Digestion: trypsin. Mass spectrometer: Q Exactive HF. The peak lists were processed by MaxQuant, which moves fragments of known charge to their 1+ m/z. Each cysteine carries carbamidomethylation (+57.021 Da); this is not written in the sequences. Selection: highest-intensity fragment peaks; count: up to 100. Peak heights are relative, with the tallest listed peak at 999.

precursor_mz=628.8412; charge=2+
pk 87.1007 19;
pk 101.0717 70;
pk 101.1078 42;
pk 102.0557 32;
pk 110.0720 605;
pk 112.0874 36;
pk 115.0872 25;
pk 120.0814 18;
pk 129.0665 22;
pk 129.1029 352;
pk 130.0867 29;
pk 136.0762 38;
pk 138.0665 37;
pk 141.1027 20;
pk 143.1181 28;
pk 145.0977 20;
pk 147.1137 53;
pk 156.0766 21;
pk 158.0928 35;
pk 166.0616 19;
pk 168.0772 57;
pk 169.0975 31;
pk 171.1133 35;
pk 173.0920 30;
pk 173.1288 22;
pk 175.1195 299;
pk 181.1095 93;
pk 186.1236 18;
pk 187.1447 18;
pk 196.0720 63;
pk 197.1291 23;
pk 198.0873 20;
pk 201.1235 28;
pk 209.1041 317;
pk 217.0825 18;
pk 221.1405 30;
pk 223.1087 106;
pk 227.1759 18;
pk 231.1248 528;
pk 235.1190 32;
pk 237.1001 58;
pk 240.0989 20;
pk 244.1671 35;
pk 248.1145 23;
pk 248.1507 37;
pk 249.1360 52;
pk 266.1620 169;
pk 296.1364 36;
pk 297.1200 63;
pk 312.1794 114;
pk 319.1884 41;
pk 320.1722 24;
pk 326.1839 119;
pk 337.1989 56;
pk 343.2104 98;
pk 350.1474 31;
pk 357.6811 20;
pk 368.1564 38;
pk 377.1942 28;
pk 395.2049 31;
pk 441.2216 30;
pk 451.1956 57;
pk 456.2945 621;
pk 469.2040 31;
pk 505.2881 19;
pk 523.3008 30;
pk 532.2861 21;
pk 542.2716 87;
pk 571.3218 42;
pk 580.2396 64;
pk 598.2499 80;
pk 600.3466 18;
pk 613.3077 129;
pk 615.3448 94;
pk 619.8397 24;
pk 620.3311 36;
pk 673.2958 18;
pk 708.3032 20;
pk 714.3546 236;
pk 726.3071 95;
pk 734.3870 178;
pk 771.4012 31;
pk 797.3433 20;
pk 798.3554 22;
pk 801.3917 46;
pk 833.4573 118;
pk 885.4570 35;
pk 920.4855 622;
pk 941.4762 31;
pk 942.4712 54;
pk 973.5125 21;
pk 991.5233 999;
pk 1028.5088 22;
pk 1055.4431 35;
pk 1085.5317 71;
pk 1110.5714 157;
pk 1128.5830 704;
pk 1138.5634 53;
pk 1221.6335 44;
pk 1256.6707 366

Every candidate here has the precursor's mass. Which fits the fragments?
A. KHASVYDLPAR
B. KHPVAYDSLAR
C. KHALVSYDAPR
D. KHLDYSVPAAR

A
The number of matched b and y ions is 13 for A, 4 for B, 7 for C and 5 for D.

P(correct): 99%
Annotation: 101.1078 (a1+); 110.0720 (imm H); 112.0874 (imm R-NH3); 136.0762 (imm Y); 141.1027 (int. PA-CO); 158.0928 (y1-NH3+); 169.0975 (int. PA); 175.1195 (y1+); 181.1095 (int. HA-CO); 209.1041 (int. HA); 248.1507 (b2-H2O+); 249.1360 (b2-NH3+); 266.1620 (b2+); 296.1364 (int. HAS); 319.1884 (b3-H2O+); 320.1722 (b3-NH3+); 326.1839 (y3-NH3+); 337.1989 (b3+); 343.2104 (y3+); 395.2049 (int. HASV); 456.2945 (y4+); 505.2881 (b5-H2O+); 523.3008 (b5+); 571.3218 (y5+); 619.8397 (precursor-H2O++); 620.3311 (precursor-NH3++); 734.3870 (y6+); 801.3917 (b7+); 833.4573 (y7+); 920.4855 (y8+); 973.5125 (y9-H2O+); 991.5233 (y9+); 1110.5714 (y10-H2O+); 1128.5830 (y10+); 1256.6707 (precursor+)